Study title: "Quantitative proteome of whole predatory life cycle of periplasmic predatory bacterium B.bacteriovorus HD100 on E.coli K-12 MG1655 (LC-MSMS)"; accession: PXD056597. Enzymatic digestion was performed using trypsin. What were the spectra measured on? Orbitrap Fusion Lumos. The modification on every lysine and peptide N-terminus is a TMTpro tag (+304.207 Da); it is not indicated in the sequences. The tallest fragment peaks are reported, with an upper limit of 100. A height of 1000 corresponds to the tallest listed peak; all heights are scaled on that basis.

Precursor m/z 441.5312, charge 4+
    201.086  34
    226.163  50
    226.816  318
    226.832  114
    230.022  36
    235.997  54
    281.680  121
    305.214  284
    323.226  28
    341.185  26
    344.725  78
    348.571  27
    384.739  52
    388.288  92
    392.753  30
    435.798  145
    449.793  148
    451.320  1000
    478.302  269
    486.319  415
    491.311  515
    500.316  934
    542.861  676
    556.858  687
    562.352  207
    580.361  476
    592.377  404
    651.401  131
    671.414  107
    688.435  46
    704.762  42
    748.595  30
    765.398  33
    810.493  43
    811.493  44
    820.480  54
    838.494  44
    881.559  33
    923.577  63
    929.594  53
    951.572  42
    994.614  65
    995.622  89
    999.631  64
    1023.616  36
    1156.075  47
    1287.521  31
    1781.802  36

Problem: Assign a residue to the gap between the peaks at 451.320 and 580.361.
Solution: Observed difference: 129.041. Matching residue: glutamate (E). Residue mass: 129.043.

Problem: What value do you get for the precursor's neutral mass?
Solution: 1762.096 Da, from (m/z − 1.00728) × 4.

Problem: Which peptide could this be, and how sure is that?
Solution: LNRPLTLAEK
Match confidence: confident, 99%

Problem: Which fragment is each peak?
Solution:
  201.086 AE internal
  226.163 y1 2+
  281.680 y2-H2O 2+
  305.214 whole tag
  344.725 b3 2+
  384.739 b4-NH3 2+
  449.793 b5 2+
  451.320 y1
  491.311 b6-H2O 2+
  500.316 b6 2+
  556.858 b7 2+
  562.352 y2-H2O
  580.361 y2
  592.377 b8 2+
  651.401 y3
  671.414 b3-NH3
  881.559 b5-NH3
  999.631 b6

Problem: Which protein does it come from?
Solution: Aconitate hydratase A (leuC, Q6MJJ3), residues 30 to 39.

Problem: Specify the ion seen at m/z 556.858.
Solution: m/z 556.858 corresponds to b7 2+, i.e. the first 7 residues (LNRPLTL), charge 2+.

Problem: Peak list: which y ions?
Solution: y1, y2 and y3.